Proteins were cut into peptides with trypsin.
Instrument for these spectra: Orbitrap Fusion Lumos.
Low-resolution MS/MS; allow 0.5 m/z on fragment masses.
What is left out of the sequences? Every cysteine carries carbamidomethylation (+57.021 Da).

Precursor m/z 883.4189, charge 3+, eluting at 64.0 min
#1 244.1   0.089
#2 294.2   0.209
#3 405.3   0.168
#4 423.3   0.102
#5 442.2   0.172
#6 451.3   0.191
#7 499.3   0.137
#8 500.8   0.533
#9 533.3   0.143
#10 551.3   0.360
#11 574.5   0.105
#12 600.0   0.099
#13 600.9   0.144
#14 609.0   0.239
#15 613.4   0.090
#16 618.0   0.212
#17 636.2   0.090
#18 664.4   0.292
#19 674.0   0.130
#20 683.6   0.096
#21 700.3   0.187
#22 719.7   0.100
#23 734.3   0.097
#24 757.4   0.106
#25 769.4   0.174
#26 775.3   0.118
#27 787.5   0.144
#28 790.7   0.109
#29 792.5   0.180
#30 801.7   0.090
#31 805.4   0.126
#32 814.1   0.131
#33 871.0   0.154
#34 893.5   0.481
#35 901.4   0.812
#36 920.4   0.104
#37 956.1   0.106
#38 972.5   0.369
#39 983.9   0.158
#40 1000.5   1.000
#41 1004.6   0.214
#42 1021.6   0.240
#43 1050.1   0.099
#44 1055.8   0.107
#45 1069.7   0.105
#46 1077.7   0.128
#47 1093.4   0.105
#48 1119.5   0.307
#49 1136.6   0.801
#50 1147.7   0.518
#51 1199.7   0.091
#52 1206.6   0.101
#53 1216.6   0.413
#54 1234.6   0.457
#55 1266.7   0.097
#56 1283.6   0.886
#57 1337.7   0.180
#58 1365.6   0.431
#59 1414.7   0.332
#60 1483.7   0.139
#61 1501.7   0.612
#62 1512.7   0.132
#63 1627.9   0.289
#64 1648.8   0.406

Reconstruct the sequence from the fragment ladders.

The precursor appears at m/z 883.4189 with charge 3+; its neutral mass is 2647.235 Da.

Start at 19.018 (water plus a proton) and follow the y series from the C-terminus:
y2 294.2: +275.2 = a gap that could be C(+57.02) + D, or F + K/Q, or K/Q + M(+15.99)
y3 423.3: +129.1 = E
y4 551.3: +128.0 = K/Q
y5 664.4: +113.1 = L/I
y6 792.5: +128.1 = K/Q
y7 893.5: +101.0 = T
y8 1021.6: +128.1 = K/Q
y9 1136.6: +115.0 = D
y10 1283.6: +147.0 = F
y11 1414.7: +131.1 = M
y12 1501.7: +87.0 = S
y13 1648.8: +147.1 = F
Mass difference, last y ion to MH+: 999.4 = a gap, left open

The b series is read from the N-terminus and starts from a proton (1.007):
b(n) 499.3: +498.3 = a gap, left open
b(n) 613.4: +114.1 = possibly N, or G + G
b(n) 700.3: +86.9 = S
b(n) 787.5: +87.2 = S
b(n) 901.4: +113.9 = N
b(n) 1000.5: +99.1 = V
b(n) 1147.7: +147.2 = F
b(n) 1234.6: +86.9 = S
b(n) 1365.6: +131.0 = M
b(n) 1512.7: +147.1 = F
b(n) 1627.9: +115.2 = D

So far the sequence reads {498.3}{114.1}SSNVFSMFD(K/Q)T(K/Q)L(K/Q)E{275.2}, with masses in place of the unread parts. L is written for L/I.

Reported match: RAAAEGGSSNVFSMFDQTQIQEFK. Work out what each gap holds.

RAAAE accounts for the 498.3 gap (calc. 498.255).
GG accounts for the 114.1 gap (calc. 114.043).
FK accounts for the 275.2 gap (calc. 275.163).
Total: 2647.234 Da calculated, 2647.235 Da from the precursor.

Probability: 99%
Fragment annotation:
294.2,y2
405.3,y3-H2O
423.3,y3
451.3,b10++
499.3,b5
500.8,b11++
533.3,y4-H2O
551.3,y4
574.5,b12++
609.0,b13-H2O++
613.4,b7
618.0,b13++
664.4,y5
683.6,b14++
700.3,b8
769.4,b9-H2O
787.5,b9
792.5,y6
805.4,b16-H2O++
893.5,y7
901.4,b10
972.5,a11
1000.5,b11
1004.6,y8-NH3
1021.6,y8
1136.6,y9
1147.7,b12
1216.6,b13-H2O
1234.6,b13
1266.7,y10-NH3
1283.6,y10
1365.6,b14
1414.7,y11
1483.7,y12-H2O
1501.7,y12
1512.7,b15
1627.9,b16
1648.8,y13